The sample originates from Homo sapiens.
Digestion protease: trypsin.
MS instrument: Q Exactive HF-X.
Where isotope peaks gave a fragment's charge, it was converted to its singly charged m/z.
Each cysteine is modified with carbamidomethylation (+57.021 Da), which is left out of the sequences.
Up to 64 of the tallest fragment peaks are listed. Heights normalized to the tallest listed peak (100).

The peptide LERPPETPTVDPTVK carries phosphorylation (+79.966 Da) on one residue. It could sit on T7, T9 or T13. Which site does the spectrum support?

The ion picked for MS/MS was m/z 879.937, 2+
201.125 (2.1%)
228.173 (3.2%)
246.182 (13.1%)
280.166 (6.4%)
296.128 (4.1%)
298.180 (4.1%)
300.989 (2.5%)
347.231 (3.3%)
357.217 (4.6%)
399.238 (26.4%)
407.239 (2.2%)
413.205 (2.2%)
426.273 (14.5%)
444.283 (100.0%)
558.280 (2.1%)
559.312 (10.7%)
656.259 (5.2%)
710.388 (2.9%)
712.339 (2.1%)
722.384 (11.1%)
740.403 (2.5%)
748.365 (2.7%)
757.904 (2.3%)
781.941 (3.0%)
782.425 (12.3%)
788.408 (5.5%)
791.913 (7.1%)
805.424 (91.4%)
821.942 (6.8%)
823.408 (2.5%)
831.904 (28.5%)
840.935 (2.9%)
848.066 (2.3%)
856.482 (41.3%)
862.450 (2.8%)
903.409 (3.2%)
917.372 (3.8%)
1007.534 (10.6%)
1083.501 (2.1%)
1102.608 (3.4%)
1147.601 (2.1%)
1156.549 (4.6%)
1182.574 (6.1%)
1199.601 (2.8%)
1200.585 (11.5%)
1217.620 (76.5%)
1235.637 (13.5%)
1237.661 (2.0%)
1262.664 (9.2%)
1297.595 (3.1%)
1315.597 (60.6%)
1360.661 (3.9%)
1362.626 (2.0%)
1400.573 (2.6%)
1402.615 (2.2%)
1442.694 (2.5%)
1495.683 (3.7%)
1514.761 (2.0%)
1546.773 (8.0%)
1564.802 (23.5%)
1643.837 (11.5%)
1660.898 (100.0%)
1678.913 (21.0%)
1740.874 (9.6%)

Checked against y8 at 856.482 and b7 at 903.409: T7 fits, no fit for T9. Ion evidence (y4 at 444.283, y8 at 856.482 and b11 at 1315.597) fits T7, not T13. The residue carrying it is T7: LERPPET[+79.9663]PTVDPTVK.

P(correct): 99%
Annotation: internal TV 201.13, y2-H2O 228.17, y2 246.18, internal PTV-H2O 280.17, internal PTV 298.18, y3 347.23, b3 399.24, internal PTVD 413.21, y4-H2O 426.27, y4 444.28, y5 559.31, b6 722.38, b14-H3PO4++ 757.90, b7-H3PO4 805.42, y14++ 823.41, y8 856.48, b7 903.41, b9-H2O 1083.50, b10-H3PO4 1102.61, b10-H2O 1182.57, b10 1200.59, b11-H3PO4 1217.62, y12-H3PO4 1262.66, b11-H2O 1297.60, b11 1315.60, y12 1360.66, b13-H2O 1495.68